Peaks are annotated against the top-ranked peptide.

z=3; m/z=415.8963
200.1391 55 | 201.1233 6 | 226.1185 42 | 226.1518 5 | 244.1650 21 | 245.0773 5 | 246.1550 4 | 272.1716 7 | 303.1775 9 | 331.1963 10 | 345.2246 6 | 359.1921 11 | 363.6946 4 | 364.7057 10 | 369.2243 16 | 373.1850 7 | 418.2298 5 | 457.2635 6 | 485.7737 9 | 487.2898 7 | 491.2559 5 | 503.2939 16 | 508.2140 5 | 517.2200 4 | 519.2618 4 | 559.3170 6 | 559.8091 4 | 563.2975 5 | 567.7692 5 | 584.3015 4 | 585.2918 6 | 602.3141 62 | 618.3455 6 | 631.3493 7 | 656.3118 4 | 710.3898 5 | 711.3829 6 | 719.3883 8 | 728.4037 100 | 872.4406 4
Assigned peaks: 246.1550 [y2 +AR]; 345.2246 [y3 +V]; 503.2939 [y5 +GT]; 631.3493 [y6 +Q]; 728.4037 [y7 +P]; 364.7057 [y7(2+)]; 457.2635 [y8(2+) +K(cam)]; 485.7737 [y9(2+) +G]; 559.3170 [y10(2+) +F]; 710.3898 [y7-18]; 711.3829 [y7-17]
Putative peptide: GAFGK(cam)PQGTVAR - 0.75; else (cam)-GAFGKPQGTVAR - 0.15
These differ only in where the modification sits.
Measured neutral mass: 1244.667 Da

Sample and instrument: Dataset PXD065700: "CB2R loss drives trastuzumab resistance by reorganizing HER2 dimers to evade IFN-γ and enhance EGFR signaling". The sample under study is from Homo sapiens. Recorded for this sample: strain: HEK293T; material: cells; genotype: wild type. Proteins were subjected to digestion with trypsin. Acquisition details: instrument Q Exactive, fragmentation HCD.